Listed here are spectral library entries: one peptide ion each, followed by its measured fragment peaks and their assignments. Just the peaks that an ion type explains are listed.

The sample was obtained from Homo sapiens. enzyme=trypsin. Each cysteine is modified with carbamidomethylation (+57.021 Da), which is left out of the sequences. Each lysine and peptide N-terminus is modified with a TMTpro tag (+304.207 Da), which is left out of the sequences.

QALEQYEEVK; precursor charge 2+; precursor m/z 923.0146
101.071 / 27 <immonium Q>; 136.076 / 69 <immonium Y>; 185.128 / 32 <internal-AL>; 240.098 / 25 <internal-EQ-H2O>; 258.109 / 50 <internal-EQ>; 293.113 / 45 <internal-YE>; 305.214 / 330 <cleaved tag>; 371.192 / 27 <internal-LEQ>
403.161 / 48 <internal-EQY-H2O>; 404.144 / 26 <internal-YEE-H2O>; 405.278 / 247 <a1>; 421.173 / 35 <internal-EQY>; 422.156 / 46 <internal-YEE>; 433.273 / 999 <b1>; 442.229 / 30 <internal-ALEQ>; 451.320 / 803 <y1>
476.315 / 131 <a2>; 504.310 / 686 <b2>; 550.213 / 28 <internal-EQYE>; 550.388 / 308 <y2>; 589.399 / 134 <a3>; 617.394 / 467 <b3>; 661.420 / 69 <y3-H2O>; 679.431 / 233 <y3>
718.441 / 101 <a4>; 746.437 / 520 <b4>; 790.462 / 34 <y4-H2O>; 808.473 / 196 <y4>; 846.500 / 83 <a5>; 874.495 / 417 <b5>; 971.537 / 211 <y5>; 1009.563 / 90 <a6>
1037.559 / 181 <b6>; 1081.585 / 34 <y6-H2O>; 1099.596 / 111 <y6>; 1149.579 / 28 <b7-NH3>; 1166.602 / 194 <b7>; 1210.624 / 37 <y7-H2O>; 1228.639 / 97 <y7>; 1267.645 / 37 <a8>
1278.615 / 28 <b8-NH3>; 1295.645 / 231 <b8>; 1341.727 / 46 <y8>; 1394.712 / 112 <b9>; 1412.753 / 68 <y9>
Certainty: 99%

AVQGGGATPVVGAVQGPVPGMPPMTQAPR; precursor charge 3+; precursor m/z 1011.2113
104.053 / 41 <immonium M>; 155.082 / 259 <internal-GP>; 169.134 / 408 <internal-PV-CO>; 175.119 / 74 <y1>; 186.087 / 53 <internal-QG>; 197.129 / 259 <internal-PV>; 228.134 / 138 <internal-VQ>; 254.150 / 56 <internal-GPV>
272.172 / 124 <y2>; 286.122 / 66 <internal-PGM>; 296.197 / 97 <internal-PVV>; 298.176 / 41 <internal-TPV>; 305.214 / 40 <cleaved tag>; 343.209 / 73 <y3>; 348.256 / 35 <a1>; 353.218 / 128 <internal-PVVG>
376.251 / 174 <b1>; 382.208 / 37 <internal-VQGP>; 383.174 / 31 <internal-PGMP>; 471.267 / 46 <y4>; 475.320 / 198 <b2>; 555.259 / 42 <internal-PPMTQ>; 603.379 / 235 <b3>; 626.297 / 64 <internal-PPMTQA>
660.400 / 109 <b4>; 717.421 / 153 <b5>; 774.443 / 363 <b6>; 800.408 / 182 <y7>; 817.486 / 65 <a7>; 845.480 / 449 <b7>; 880.435 / 89 <y8-NH3>; 897.461 / 899 <y8>
918.532 / 100 <a8>; 928.517 / 301 <b8-H2O>; 946.528 / 999 <b8>; 1025.570 / 107 <b9-H2O>; 1085.523 / 59 <y10>; 1114.653 / 35 <a10>; 1124.641 / 48 <b10-H2O>; 1142.651 / 178 <b10>
1165.557 / 32 <y11-NH3>; 1182.576 / 596 <y11>; 1241.720 / 86 <b11>; 1280.727 / 37 <b12-H2O>; 1298.737 / 68 <b12>; 1369.779 / 41 <b13>; 1378.697 / 141 <y13>; 1435.719 / 167 <y14>
1546.759 / 37 <y15-NH3>; 1563.777 / 47 <y15>
Certainty: 99%

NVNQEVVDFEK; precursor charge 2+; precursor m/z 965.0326
120.081 / 53 <immonium F>; 243.109 / 64 <internal-NQ>; 258.108 / 40 <internal-QE>; 305.215 / 408 <cleaved tag>; 372.152 / 68 <internal-NQE>; 391.263 / 189 <a1>; 419.258 / 999 <b1>; 451.320 / 707 <y1>
471.220 / 60 <internal-VNQE>; 490.331 / 280 <a2>; 518.326 / 395 <b2>; 562.352 / 44 <y2-H2O>; 580.363 / 242 <y2>; 604.373 / 57 <a3>; 615.344 / 24 <b3-NH3>; 632.369 / 340 <b3>
727.431 / 441 <y3>; 732.432 / 80 <a4>; 760.427 / 254 <b4>; 842.459 / 259 <y4>; 861.475 / 94 <a5>; 872.445 / 74 <b5-NH3>; 889.470 / 486 <b5>; 941.526 / 168 <y5>
960.544 / 61 <a6>; 971.513 / 53 <b6-NH3>; 988.539 / 272 <b6>; 1040.595 / 70 <y6>; 1070.583 / 30 <b7-NH3>; 1087.609 / 91 <b7>; 1169.642 / 33 <y7>; 1185.611 / 48 <b8-NH3>
1202.635 / 131 <b8>
Certainty: 99%

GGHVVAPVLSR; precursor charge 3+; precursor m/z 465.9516
110.072 / 999 <immonium H>; 112.087 / 34 <immonium R-NH3>; 141.102 / 35 <internal-AP-CO>; 143.118 / 13 <internal-VA-CO>; 158.092 / 62 <y1-NH3>; 167.093 / 70 <internal-GH-CO>; 169.097 / 74 <internal-AP>; 169.134 / 211 <internal-PV-CO>
171.113 / 11 <internal-VA>; 171.149 / 45 <internal-VV-CO>; 173.128 / 11 <internal-LS-CO>; 175.119 / 185 <y1>; 185.165 / 13 <internal-VL-CO>; 195.088 / 13 <internal-GH>; 197.129 / 236 <internal-PV>; 199.144 / 34 <internal-VV>
201.123 / 35 <internal-LS>; 213.160 / 11 <internal-VL>; 244.140 / 13 <y2-H2O>; 245.124 / 80 <y2-NH3>; 262.151 / 53 <y2>; 268.166 / 101 <internal-VAP>; 305.214 / 13 <cleaved tag>; 310.212 / 85 <internal-PVL>
358.208 / 85 <y3-NH3>; 362.236 / 105 <b1>; 367.234 / 18 <internal-VVAP>; 375.235 / 90 <y3>; 377.730 / 14 <b5^2>; 381.250 / 30 <internal-APVL>; 391.263 / 76 <a2>; 397.245 / 20 <internal-PVLS>
419.258 / 783 <b2>; 474.304 / 64 <y4>; 528.321 / 214 <a3>; 553.346 / 23 <y5-H2O>; 554.329 / 62 <y5-NH3>; 556.317 / 504 <b3>; 571.357 / 320 <y5>; 624.382 / 18 <y6-H2O>
627.390 / 67 <a4>; 642.393 / 215 <y6>; 655.385 / 121 <b4>; 741.462 / 231 <y7>; 840.530 / 53 <y8>
Certainty: 99%

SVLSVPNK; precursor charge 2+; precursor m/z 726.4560
392.246 / 651 <b1>; 451.320 / 916 <y1>; 463.315 / 49 <a2>; 473.302 / 47 <b2-H2O>; 491.310 / 312 <b2>; 604.398 / 288 <b3>; 662.406 / 999 <y3>; 673.409 / 315 <b4-H2O>
691.420 / 469 <b4>; 761.476 / 63 <y4>; 772.475 / 243 <b5-H2O>; 790.484 / 234 <b5>; 848.503 / 49 <y5>
Certainty: 99%

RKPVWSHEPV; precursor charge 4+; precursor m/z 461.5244
102.055 / 143 <immonium E>; 110.072 / 999 <immonium H>; 111.073 / 39 <immonium H 13C>; 118.087 / 54 <y1>; 159.092 / 81 <immonium W>; 197.103 / 50 <internal-SH-CO>; 197.129 / 21 <y2-H2O>; 209.092 / 75 <internal-EP-H2O>
215.139 / 978 <y2>; 225.098 / 55 <internal-SH>; 227.103 / 15 <internal-EP>; 239.114 / 20 <internal-HE-CO>; 249.098 / 48 <internal-HE-H2O>; 267.109 / 22 <internal-HE>; 305.214 / 43 <cleaved tag>; 354.141 / 19 <internal-SHE>
865.623 / 46 <a2>; 876.591 / 95 <b2-NH3>; 1061.743 / 99 <a4>; 1072.713 / 58 <b4-NH3>; 1089.744 / 35 <b4>; 1247.824 / 96 <a5>; 1258.792 / 22 <b5-NH3>; 1275.819 / 72 <b5>
1334.855 / 177 <a6>; 1344.842 / 39 <b6-H2O>; 1362.851 / 146 <b6>; 1481.901 / 13 <b7-H2O>; 1499.910 / 43 <b7>; 1600.959 / 16 <a8>; 1628.951 / 15 <b8>
Certainty: 95%